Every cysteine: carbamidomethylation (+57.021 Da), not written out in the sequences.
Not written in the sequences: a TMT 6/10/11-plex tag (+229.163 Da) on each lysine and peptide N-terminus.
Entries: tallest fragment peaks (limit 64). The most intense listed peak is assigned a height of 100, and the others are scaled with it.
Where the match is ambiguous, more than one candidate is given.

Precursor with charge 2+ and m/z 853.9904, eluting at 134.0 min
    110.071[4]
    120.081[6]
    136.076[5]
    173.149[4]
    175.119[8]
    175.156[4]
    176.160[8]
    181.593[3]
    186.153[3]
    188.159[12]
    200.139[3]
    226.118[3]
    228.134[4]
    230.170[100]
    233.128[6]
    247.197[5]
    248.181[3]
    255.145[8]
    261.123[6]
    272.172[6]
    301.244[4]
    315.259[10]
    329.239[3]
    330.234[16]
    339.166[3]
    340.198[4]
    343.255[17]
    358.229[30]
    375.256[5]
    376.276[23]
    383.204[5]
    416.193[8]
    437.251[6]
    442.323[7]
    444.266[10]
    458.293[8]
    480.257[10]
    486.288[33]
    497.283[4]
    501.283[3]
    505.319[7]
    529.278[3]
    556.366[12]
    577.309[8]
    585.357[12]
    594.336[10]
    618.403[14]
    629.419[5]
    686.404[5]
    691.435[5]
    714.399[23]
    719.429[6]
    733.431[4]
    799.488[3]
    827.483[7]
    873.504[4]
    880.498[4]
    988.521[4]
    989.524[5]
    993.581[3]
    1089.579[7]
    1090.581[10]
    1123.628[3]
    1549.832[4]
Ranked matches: {"QQVELFDLEK": 0.99}
Monoisotopic mass: 1705.9656 Da | Error: +0.4 ppm | Intensity explained: 55%
Interpreted peaks:
376.276: y1+
505.319: y2+
618.403: y3+
733.431: y4+
880.498: y5+
993.581: y6+
358.229: b1+
486.288: b2+
585.357: b3+
714.399: b4+
827.483: b5+
1089.579: b7+
330.234: a1+
458.293: a2+
686.404: a4+
799.488: a5+
120.081: imm(F)
230.170: intact tag
1090.581: b7+ 13C
Likely interfering peptide: LVNYPGFNISTPR (2+, m/z 853.97): y1+ 175.119, y2+ 272.172, b2+ 442.323, b3+ 556.366, b4+ 719.429, b6+ 873.504, y9+ 988.521

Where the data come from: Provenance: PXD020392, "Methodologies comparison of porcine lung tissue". Material from Sus scrofa domesticus was analysed. Recorded for this sample: material: lung tissue; tmt mix: control and hydrogen sulfide inhalation lung samples; fraction: fraction 4. Proteolysis was carried out with trypsin. These are HCD spectra acquired on Orbitrap Fusion Lumos.